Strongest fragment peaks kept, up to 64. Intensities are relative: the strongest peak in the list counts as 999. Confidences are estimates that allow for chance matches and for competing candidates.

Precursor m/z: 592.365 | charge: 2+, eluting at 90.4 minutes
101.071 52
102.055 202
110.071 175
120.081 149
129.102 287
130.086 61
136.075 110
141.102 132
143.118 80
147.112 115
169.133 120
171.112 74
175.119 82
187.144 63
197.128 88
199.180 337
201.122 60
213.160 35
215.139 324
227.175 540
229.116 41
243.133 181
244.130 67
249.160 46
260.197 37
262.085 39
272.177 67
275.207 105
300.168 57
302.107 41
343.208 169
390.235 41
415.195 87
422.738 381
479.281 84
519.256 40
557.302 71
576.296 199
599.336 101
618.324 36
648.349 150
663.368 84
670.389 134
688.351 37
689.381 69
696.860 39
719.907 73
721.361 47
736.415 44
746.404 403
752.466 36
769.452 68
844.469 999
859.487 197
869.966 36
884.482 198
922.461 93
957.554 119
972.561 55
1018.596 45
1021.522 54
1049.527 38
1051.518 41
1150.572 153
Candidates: {"LLIPVC[+57.0215]TVLR": "90%"}
PTMs: carbamidomethylation on C6
Matched intensity: 33%
Bonds covered: 4 of 9
Measured neutral mass: 1182.715 Da
Identified fragments: {"175.119": "y_1 +R", "648.349": "y_5", "844.469": "y_7 +PV", "422.738": "y_7^2", "957.554": "y_8 +I", "479.281": "y_8^2", "227.175": "b_2 +LL", "199.180": "a_2"}
Probably mixed in: IETGIIHVGDEVEILGLGEDKK [z=4] - y_1 147.112, b_2 243.133, y_2 275.207, y_3 390.235, y_5 576.296, y_6 689.381, y_7 746.404, y_8 859.487

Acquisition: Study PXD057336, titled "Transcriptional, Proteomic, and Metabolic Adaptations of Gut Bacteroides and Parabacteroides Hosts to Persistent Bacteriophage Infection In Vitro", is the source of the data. Protease: trypsin. Fragmentation: HCD; instrument: Orbitrap Exploris 480.